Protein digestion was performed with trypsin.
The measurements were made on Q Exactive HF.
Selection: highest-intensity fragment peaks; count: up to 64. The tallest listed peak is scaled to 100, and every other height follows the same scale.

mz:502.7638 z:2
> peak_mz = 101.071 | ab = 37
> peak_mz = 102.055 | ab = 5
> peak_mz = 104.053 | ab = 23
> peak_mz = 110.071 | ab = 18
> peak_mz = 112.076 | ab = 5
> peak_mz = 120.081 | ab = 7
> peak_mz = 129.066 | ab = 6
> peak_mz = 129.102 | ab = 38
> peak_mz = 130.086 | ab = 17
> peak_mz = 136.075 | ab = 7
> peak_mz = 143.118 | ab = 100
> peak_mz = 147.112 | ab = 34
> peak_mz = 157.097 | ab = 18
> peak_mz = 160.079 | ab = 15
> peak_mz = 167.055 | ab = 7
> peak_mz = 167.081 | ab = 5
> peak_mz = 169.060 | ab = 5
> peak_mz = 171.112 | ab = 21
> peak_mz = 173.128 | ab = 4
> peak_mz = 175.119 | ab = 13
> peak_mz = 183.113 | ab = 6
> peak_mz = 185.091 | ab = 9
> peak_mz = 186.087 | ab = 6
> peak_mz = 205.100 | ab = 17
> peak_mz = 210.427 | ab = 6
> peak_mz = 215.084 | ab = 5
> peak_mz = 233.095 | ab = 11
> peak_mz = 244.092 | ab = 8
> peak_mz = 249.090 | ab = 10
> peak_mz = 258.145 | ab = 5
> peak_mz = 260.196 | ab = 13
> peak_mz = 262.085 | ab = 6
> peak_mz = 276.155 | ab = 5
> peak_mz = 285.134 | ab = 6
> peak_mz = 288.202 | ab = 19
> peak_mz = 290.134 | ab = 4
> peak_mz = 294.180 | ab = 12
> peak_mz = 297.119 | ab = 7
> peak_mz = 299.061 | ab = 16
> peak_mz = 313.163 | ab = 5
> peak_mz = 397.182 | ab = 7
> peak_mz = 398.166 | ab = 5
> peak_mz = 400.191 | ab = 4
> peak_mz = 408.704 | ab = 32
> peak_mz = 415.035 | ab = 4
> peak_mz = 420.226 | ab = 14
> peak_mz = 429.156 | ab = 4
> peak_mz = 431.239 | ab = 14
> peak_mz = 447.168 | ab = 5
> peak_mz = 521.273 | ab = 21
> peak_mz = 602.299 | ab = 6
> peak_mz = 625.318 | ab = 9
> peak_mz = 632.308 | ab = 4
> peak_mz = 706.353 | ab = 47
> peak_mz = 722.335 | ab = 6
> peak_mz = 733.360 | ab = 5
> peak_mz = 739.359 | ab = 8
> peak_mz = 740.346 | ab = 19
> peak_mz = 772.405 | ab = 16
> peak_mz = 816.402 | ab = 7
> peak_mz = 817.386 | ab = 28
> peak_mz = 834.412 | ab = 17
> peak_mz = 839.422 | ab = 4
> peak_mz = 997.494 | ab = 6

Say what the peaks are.
101.07 -> immonium Q | 129.10 -> y1-18 | 130.09 -> y1-17 | 143.12 -> a2 | 147.11 -> y1 | 171.11 -> b2 | 186.09 -> int. QG | 260.20 -> y2 | 262.09 -> int. TC(+57.02) | 408.70 -> y7-18^2 | 420.23 -> y3 | 447.17 -> int. GQTC(+57.02) | 521.27 -> y4 | 632.31 -> y5-17 | 706.35 -> y6 | 816.40 -> y7-18 | 817.39 -> y7-17 | 834.41 -> y7

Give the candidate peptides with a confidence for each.
GIQGQTC(+57.02)IK (99%)